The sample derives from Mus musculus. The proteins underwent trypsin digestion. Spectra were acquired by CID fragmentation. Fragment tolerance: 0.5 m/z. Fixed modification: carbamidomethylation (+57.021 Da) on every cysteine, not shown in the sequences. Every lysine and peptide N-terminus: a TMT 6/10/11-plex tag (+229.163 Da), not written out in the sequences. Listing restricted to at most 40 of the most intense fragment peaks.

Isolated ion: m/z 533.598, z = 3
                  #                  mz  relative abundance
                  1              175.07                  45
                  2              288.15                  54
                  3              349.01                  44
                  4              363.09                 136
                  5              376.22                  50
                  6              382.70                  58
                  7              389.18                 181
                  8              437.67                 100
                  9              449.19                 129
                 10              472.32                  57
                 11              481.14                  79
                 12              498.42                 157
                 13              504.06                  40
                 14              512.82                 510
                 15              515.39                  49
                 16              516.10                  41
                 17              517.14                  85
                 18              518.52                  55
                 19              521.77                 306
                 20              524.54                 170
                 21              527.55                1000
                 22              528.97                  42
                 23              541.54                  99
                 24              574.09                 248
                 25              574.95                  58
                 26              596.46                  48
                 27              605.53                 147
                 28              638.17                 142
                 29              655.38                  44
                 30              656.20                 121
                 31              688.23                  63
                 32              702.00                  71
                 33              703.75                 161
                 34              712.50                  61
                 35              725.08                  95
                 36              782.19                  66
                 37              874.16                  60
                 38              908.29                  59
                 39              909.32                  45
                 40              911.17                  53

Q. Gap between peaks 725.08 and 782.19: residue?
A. With a residue mass of 57.02, glycine (G) matches the gap of 57.11.

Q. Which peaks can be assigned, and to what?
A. y1 +R at 175.07 | y2 +I at 288.15 | y3 +T at 389.18 | y4 +Q at 517.14 | y5 +G at 574.09 | y8 +GDQ at 874.16 | y8 2+ at 437.67 | y9 2+ +S at 481.14 | b3 +MNY at 638.17 | b4 +S at 725.08 | b4 2+ at 363.09 | b5 +G at 782.19 | b6 2+ +D at 449.19 | b7 2+ +Q at 512.82 | b8 2+ +G at 541.54 | b9 2+ +Q at 605.53 | b10 2+ +T at 656.20 | b7-H2O 2+ at 504.06 | b11-H2O 2+ at 703.75 | p-H2O 3+ at 527.55 | y5 M+1 at 574.95

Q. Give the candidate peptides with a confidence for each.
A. MNYSGDQGQTIR, 99%

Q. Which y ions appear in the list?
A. y1, y2, y3, y4, y5, y8 and y9.